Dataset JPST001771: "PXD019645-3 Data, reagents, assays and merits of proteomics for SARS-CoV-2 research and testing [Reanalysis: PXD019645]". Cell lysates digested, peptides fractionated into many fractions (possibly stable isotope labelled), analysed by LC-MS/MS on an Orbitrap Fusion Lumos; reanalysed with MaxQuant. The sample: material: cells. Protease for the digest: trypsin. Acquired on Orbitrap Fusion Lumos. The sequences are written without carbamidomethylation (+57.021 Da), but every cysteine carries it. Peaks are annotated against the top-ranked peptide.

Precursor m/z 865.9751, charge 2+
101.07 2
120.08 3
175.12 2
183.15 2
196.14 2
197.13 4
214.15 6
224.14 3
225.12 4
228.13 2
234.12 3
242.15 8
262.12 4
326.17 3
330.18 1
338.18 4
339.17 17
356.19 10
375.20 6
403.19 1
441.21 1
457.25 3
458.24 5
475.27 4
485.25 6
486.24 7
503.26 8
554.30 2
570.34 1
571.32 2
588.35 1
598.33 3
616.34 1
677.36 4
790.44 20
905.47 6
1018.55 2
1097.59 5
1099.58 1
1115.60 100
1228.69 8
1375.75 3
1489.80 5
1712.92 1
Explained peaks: 101.07: a1; 120.08: F immonium; 175.12: y1; 214.15: a2; 224.14: b2-H2O; 225.12: b2-NH3; 228.13: LN internal; 234.12: NF-CO internal; 242.15: b2; 262.12: NF internal; 326.17: PID internal; 338.18: b3-H2O; 339.17: b3-NH3; 356.19: b3; 375.20: LNF internal; 403.19: y4-NH3; 475.27: a4; 485.25: b4-H2O; 486.24: b4-NH3; 503.26: b4; 588.35: a5; 598.33: b5-H2O; 616.34: b5; 677.36: y7; 790.44: y8; 905.47: y9; 1018.55: y10; 1097.59: y11-H2O; 1115.60: y11; 1228.69: y12; 1375.75: y13; 1489.80: y14
Interpretation: QLNFIPIDLGSLSSAR (firm)
PTMs: none | Calculated mass: 1729.9363 Da | Error: -0.4 ppm | Share of listed intensity explained: 91% | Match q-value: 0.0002 | Precursor neutral mass: 1729.936 Da | Residues the ladder does not order: Q1-L2, G10-A15